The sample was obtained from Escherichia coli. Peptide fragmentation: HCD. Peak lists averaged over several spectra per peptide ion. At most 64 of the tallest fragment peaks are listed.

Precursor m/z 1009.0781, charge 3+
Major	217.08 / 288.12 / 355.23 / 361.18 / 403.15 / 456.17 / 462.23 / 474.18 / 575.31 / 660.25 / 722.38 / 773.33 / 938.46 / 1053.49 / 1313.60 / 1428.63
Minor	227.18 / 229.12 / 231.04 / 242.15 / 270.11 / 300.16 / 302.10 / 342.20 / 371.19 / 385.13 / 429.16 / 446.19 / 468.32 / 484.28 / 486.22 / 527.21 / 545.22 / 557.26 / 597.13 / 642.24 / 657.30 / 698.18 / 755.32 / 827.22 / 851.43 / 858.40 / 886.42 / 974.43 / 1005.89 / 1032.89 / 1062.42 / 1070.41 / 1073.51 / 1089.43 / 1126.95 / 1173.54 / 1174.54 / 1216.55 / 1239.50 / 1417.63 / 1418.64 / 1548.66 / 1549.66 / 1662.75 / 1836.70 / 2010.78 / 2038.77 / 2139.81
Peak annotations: y11 1313.60, b2 217.08, y4 462.23, y8 938.46, y9 1053.49, b4 403.15, y6 722.38, y3 361.18, y5 575.31, y12 1428.63, b5 474.18, b3 288.12, b7 660.25, b8 773.33, b5-H2O 456.17, b4-H2O 385.13, y7 851.43, y10 1216.55, b6 545.22, int ADL 300.16, b6-H2O 527.21, int DAD 302.10, b8-H2O 755.32, y16 2139.81, y11²⁺ 657.30, b7-H2O 642.24, int AADL 371.19, y16²⁺ 1070.41, b3-H2O 270.11, y15 2038.77, int LI 227.18, int DL 229.12, b9 886.42, y13 1836.70, int DLI 342.20, a5 446.19, y17²⁺ 1126.95
Matches:
#1 TDADAADLITSDC[+305.0682]DPYDSEFITGER: 99%
Modifications: glutathionylation on C13; Monoisotopic mass: 3024.2125 Da; Explained intensity: 78%; From protein: Isocitrate lyase (aceA, P0A9G6); Location: 233-257; Protein's organism: Escherichia coli; Order taken from the database: T1-D2, S11-D12, G23-R25